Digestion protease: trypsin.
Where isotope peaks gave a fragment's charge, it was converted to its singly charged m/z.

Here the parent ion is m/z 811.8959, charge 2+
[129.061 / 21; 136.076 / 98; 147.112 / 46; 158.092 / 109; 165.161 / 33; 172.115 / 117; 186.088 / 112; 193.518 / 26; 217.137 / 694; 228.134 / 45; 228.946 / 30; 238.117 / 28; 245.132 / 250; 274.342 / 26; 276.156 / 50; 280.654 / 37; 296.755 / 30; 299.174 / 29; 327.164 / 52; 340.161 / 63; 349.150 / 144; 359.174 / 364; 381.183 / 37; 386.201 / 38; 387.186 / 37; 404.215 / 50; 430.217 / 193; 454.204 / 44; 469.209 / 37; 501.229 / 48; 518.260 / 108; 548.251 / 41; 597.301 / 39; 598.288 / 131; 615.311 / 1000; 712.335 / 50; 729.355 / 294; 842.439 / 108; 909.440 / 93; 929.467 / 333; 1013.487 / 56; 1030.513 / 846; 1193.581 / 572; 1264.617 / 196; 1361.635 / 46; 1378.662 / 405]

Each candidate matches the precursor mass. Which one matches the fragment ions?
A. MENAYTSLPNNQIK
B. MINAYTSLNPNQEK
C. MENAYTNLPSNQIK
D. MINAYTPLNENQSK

The peptide is MINAYTSLNPNQEK (B).

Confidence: 0.99
Ion assignments: y5 (615.311), y9 (1030.513), a2 (217.137), y10 (1193.581), y12 (1378.662), b3 (359.174), y8 (929.467), y6 (729.355), b2 (245.132), y11 (1264.617), b4 (430.217), NAY internal (349.150), y5-NH3 (598.288), NA internal (186.088), NA-CO internal (158.092), y4 (518.260), y7 (842.439), imm. Y (136.076), PNQ internal (340.161), y9-NH3 (1013.487), y3 (404.215), y6-NH3 (712.335), y2 (276.156), y4-NH3 (501.229), y1 (147.112), y12-NH3 (1361.635), IN internal (228.134), NPNQ internal (454.204), y10^2 (597.301), y3-H2O (386.201), y3-NH3 (387.186), INA internal (299.174)